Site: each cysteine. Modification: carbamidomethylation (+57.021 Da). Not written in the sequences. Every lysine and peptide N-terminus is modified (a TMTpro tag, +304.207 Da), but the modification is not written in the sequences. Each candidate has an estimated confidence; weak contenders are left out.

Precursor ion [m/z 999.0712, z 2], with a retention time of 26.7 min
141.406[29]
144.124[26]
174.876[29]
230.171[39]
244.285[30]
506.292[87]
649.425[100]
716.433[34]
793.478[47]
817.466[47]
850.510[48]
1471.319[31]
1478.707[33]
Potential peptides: {"GGSPLTTTQGGSPTK": 0.90}
PTMs: only the fixed ones | Elemental formula: C73[13C]14H147N19[15N]4O29 | Precursor mass error: +9.6 ppm | Share of listed intensity explained: 63% | Bond coverage: 6 of 14 | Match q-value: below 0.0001 | Protein match: Catenin delta-2 (Ctnnd2, O35927) | Species: Mus musculus
Fragment annotation:
- 506.292: b3
- 649.425: y3
- 716.433: b5
- 793.478: y5
- 817.466: b6
- 850.510: y6

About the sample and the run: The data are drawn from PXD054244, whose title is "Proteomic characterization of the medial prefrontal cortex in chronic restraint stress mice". Source species: Mus musculus. Proteins were cut into peptides with trypsin. Data were collected on Orbitrap Fusion Lumos.